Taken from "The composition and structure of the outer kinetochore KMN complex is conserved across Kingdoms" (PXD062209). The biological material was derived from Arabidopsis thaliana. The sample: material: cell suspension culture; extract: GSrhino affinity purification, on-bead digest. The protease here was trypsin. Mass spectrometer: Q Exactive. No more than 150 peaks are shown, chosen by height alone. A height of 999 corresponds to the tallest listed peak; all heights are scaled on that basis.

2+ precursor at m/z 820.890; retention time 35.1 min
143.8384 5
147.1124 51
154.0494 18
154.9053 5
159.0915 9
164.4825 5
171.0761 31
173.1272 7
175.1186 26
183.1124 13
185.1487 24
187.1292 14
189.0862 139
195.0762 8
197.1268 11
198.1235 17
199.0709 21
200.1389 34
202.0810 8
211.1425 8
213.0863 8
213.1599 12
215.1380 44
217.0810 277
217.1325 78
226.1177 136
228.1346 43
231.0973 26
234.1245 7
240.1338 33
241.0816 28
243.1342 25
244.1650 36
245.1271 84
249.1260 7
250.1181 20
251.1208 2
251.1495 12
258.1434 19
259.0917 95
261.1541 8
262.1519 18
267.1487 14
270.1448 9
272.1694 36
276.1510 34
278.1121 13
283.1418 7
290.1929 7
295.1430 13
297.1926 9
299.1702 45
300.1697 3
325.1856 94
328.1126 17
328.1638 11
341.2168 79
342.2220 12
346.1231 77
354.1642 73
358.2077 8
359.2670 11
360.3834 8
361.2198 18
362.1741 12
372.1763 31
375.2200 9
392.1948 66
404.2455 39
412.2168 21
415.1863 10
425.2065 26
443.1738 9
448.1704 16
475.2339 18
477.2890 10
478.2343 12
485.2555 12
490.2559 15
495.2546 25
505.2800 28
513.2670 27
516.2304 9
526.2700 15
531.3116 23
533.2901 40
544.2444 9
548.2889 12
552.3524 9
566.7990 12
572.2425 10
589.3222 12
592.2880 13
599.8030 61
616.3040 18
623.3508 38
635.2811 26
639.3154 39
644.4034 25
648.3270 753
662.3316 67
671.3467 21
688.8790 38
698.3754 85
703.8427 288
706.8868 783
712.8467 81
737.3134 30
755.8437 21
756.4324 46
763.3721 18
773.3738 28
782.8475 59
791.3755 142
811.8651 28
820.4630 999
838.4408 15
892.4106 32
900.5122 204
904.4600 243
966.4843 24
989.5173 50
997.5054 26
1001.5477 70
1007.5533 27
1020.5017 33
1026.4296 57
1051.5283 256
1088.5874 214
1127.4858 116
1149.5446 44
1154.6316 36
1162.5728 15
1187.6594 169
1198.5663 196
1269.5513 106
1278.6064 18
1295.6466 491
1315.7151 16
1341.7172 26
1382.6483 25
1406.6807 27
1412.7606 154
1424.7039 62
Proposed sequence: SEEPFFLEEEKEK [very strong, 99%]
Intensity explained: 43%; Backbone bonds with an ion: 11 of 12; Observed mass: 1639.765 Da
Interpreted peaks: 147.1124 y1 | 276.1510 y2 | 404.2455 y3 | 533.2901 y4 | 662.3316 y5 | 791.3755 y6 | 904.4600 y7 | 1051.5283 y8 | 526.2700 y8++ | 599.8030 y9++ | 1295.6466 y10 | 648.3270 y10++ | 1424.7039 y11 | 712.8467 y11++ | 217.0810 b2 | 346.1231 b3 | 443.1738 b4 | 737.3134 b6 | 258.1434 y2-H2O | 773.3738 y6-H2O | 1278.6064 y10-NH3 | 639.3154 y10-H2O++ | 1406.6807 y11-H2O | 703.8427 y11-H2O++ | 199.0709 b2-H2O | 328.1126 b3-H2O | 189.0862 a2 | 215.1380 internal-LE-CO | 217.1325 internal-PF-CO | 231.0973 internal-EE-CO | 241.0816 internal-EE-H2O | 243.1342 internal-LE | 245.1271 internal-PF | 259.0917 internal-EE | 267.1487 internal-FF-CO | 295.1430 internal-FF | 354.1642 internal-LEE-H2O | 372.1763 internal-LEE | 392.1948 internal-PFF | 505.2800 internal-PFFL | 516.2304 internal-EEEK